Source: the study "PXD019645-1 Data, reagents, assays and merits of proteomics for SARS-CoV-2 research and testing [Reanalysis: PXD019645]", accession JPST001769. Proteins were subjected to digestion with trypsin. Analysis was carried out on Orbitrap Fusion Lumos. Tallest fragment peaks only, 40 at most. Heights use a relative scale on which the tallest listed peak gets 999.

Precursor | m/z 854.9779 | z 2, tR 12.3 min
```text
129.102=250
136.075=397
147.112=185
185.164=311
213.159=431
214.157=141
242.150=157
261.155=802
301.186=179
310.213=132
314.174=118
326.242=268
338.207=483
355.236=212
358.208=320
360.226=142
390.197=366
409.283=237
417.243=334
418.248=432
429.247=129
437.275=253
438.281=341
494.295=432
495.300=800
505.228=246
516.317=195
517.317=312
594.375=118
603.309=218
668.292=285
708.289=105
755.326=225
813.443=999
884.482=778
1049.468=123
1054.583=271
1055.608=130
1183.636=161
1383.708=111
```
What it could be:
1. VLLAEEGIAPLSSAGPGK 99%
Modified residues: none
Molecular formula: C76H129N19O25
Mass error: +0.3 ppm
Matched intensity: 39%
Order taken from the database: V1-L2, A4-E5, G7-I8, P10-L11, P16-G17
Assignments:
147.112: y1
301.186: y3
358.208: y4
429.247: y5
603.309: y7
813.443: y9
884.482: y10
1054.583: y12
1183.636: y13
1383.708: y15
213.159: b2
326.242: b3
129.102: y1-H2O
185.164: a2
242.150: internal-GIA